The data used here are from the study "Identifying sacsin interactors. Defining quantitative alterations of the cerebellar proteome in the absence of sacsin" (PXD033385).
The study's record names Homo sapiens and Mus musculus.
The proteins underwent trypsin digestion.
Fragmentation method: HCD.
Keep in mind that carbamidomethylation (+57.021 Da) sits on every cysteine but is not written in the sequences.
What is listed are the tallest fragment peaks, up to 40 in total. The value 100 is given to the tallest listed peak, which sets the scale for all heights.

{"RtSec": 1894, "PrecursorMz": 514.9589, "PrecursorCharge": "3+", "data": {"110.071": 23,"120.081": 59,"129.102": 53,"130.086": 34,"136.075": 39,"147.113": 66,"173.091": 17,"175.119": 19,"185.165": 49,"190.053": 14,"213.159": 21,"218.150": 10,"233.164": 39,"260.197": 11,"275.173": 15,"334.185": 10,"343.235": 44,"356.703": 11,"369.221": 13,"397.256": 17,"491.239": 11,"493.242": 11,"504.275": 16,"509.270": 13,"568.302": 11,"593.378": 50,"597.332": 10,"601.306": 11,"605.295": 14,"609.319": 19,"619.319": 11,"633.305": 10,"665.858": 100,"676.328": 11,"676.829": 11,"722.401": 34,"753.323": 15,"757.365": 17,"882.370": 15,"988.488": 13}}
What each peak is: 129.102 y1-H2O | 130.086 y1-NH3 | 136.075 imm(Y) | 147.113 y1 | 185.165 a2 | 213.159 b2 | 343.235 y3 | 356.703 y8++ | 597.332 y7-H2O | 609.319 y12++ | 665.858 y13++ | 722.401 y14++
Peptide: VLLYRGEPGAGSPVK
Confidence: 90%
Error: -1.1 ppm
Matched intensity: 50%
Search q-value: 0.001
Source protein: 5-oxoprolinase (Oplah, Q8K010)
Protein positions: 140-154
Protein's organism: Mus musculus
Residues whose order the peaks leave open: Y4-E7, P8-S12, P13-V14